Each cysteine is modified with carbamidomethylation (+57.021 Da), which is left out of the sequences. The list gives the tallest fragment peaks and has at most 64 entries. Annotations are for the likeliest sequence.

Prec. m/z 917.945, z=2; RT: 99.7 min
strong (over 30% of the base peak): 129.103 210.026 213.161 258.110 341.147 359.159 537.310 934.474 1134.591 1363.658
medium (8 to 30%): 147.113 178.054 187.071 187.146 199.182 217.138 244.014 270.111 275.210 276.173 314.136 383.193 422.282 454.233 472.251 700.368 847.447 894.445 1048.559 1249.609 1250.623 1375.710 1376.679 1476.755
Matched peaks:
147.113	y1 +K
275.210	y2 +K
422.282	y3 +F
537.310	y4 +D
700.368	y5 +Y
847.447	y6 +F
934.474	y7 +S
1134.591	y9 +SL
1249.609	y10 +D
1363.658	y11 +N
1476.755	y12 +I
187.071	b2 +AD
258.110	b3 +A
359.159	b4 +T
472.251	b5 +I
129.103	y1-H2O
341.147	b4-H2O
454.233	b5-H2O
276.173	FK internal
Proposed sequence: ADATINDSLSFYDFKK - 99%
Formula: C83H123N19O28
Explained intensity: 70%

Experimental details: Enzyme: trypsin. The peptides were measured on Q Exactive.